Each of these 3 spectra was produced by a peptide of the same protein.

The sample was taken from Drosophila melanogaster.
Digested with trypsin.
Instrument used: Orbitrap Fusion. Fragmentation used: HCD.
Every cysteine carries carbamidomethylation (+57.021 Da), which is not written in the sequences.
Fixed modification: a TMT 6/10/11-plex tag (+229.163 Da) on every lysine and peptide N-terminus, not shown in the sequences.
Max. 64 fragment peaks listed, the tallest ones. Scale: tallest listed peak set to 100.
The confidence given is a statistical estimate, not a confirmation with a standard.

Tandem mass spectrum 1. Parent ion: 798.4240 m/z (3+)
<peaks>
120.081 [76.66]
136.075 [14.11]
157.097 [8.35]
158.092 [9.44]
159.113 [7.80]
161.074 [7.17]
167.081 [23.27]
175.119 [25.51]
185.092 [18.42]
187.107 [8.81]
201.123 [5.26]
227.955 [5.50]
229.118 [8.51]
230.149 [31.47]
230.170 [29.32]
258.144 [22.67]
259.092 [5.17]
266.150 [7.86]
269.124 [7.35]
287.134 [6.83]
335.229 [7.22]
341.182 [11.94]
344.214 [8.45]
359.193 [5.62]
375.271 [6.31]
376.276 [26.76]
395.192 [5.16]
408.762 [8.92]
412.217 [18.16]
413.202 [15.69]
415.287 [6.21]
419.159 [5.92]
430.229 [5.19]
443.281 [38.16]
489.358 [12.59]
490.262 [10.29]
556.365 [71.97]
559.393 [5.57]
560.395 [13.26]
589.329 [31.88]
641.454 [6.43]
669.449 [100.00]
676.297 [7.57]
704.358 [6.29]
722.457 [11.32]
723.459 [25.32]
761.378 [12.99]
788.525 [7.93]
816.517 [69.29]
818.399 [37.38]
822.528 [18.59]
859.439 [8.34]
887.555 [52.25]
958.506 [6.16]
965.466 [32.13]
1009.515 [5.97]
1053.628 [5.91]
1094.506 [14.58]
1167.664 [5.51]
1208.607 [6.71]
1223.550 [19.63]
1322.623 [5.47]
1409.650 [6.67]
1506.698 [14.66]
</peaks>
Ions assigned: 120.081 -> Imm-F, 157.097 -> internal-PS-CO, 158.092 -> y1-NH3, 159.113 -> internal-SV-CO, 167.081 -> internal-PS-H2O, 175.119 -> y1, 185.092 -> internal-PS, 187.107 -> internal-SV, 201.123 -> internal-VE-CO, 229.118 -> internal-VE, 230.170 -> tag ion, 259.092 -> internal-EE, 287.134 -> y2-NH3, 344.214 -> b1, 413.202 -> internal-PSVE, 415.287 -> a2, 443.281 -> b2, 490.262 -> y4, 556.365 -> b3, 589.329 -> y5, 641.454 -> a4, 669.449 -> b4, 704.358 -> y6, 761.378 -> y7, 788.525 -> a5, 816.517 -> b5, 818.399 -> y8, 887.555 -> b6, 965.466 -> y9, 1053.628 -> b8-H2O, 1094.506 -> y10, 1223.550 -> y11, 1322.623 -> y12, 1409.650 -> y13, 1506.698 -> y14
Peptide call: NVIIFAPSVEEFGGDVSVER (prob. 0.99)

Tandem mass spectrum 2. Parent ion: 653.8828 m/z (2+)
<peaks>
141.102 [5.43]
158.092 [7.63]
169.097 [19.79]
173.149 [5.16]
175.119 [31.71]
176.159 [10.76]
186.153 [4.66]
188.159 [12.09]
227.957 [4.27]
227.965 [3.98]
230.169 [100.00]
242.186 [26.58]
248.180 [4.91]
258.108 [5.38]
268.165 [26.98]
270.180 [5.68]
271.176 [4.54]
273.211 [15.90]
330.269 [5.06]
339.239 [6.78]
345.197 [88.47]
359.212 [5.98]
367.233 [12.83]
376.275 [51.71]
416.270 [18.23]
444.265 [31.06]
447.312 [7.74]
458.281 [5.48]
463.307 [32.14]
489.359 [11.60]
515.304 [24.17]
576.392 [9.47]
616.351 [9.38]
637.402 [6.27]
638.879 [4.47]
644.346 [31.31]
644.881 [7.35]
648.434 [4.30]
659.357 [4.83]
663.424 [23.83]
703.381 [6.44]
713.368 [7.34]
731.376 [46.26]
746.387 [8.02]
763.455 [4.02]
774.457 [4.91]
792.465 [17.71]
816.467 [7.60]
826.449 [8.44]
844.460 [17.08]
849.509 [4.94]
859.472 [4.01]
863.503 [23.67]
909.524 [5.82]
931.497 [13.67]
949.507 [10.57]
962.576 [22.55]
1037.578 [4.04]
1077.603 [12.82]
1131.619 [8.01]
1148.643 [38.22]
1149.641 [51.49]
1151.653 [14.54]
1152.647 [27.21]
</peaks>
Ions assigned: 230.169 -> tag ion, 345.197 -> b1, 376.275 -> y1, 416.270 -> a2, 444.265 -> b2, 463.307 -> y2, 515.304 -> b3, 576.392 -> y3, 616.351 -> a4, 644.346 -> b4, 644.881 -> parent-H2O++, 663.424 -> y4, 703.381 -> a5, 713.368 -> b5-H2O, 731.376 -> b5, 774.457 -> y5-H2O, 792.465 -> y5, 816.467 -> a6, 826.449 -> b6-H2O, 844.460 -> b6, 863.503 -> y6, 931.497 -> b7, 962.576 -> y7
Peptide call: DVAESISK (prob. 0.99)

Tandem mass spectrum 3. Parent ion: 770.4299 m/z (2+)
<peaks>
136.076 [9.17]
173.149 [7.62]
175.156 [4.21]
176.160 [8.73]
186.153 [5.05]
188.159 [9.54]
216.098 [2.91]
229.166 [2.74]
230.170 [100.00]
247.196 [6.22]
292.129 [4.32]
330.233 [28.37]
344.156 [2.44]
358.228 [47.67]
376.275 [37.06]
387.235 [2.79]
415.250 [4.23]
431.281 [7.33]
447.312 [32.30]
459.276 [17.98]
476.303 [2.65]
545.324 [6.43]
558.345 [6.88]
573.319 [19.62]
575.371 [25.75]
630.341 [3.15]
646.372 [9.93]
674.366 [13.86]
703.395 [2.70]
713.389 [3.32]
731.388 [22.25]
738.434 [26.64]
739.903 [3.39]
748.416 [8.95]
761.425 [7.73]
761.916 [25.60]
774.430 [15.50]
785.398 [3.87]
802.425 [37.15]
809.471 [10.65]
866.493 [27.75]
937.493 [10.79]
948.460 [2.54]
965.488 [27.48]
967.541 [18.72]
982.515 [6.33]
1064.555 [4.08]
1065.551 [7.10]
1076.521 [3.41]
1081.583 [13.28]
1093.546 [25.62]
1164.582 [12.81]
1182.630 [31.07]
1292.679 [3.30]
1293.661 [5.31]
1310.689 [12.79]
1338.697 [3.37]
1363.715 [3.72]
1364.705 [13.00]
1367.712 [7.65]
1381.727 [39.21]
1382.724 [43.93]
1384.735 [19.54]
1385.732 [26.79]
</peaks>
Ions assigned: 136.076 -> Imm-Y, 216.098 -> internal-TN, 230.170 -> tag ion, 292.129 -> internal-YQ, 330.233 -> a1, 344.156 -> internal-NTGA, 358.228 -> b1, 376.275 -> y1, 431.281 -> a2, 447.312 -> y2, 459.276 -> b2, 545.324 -> a3, 558.345 -> y3-NH3, 573.319 -> b3, 575.371 -> y3, 646.372 -> a4, 674.366 -> b4, 703.395 -> a5, 731.388 -> b5, 738.434 -> y4, 761.425 -> parent-H2O++, 761.916 -> parent-NH3++, 774.430 -> a6, 785.398 -> b6-NH3, 802.425 -> b6, 809.471 -> y5, 866.493 -> y6, 937.493 -> a7, 948.460 -> b7-NH3, 965.488 -> b7, 967.541 -> y7, 1064.555 -> y8-NH3, 1065.551 -> a8, 1076.521 -> b8-NH3, 1081.583 -> y8, 1093.546 -> b8, 1164.582 -> b9, 1182.630 -> y9
Peptide call: QTNTGAYQAK (prob. 0.99)

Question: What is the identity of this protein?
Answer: Dolichyl-diphosphooligosaccharide--protein glycosyltransferase 48 kDa subunit (Ost48, Q24319).

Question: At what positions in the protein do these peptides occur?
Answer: NVIIFAPSVEEFGGDVSVER (75-94), DVAESISK (272-279), QTNTGAYQAK (353-362).

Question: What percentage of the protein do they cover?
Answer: Residue count: 38 covered of 449 total (8%).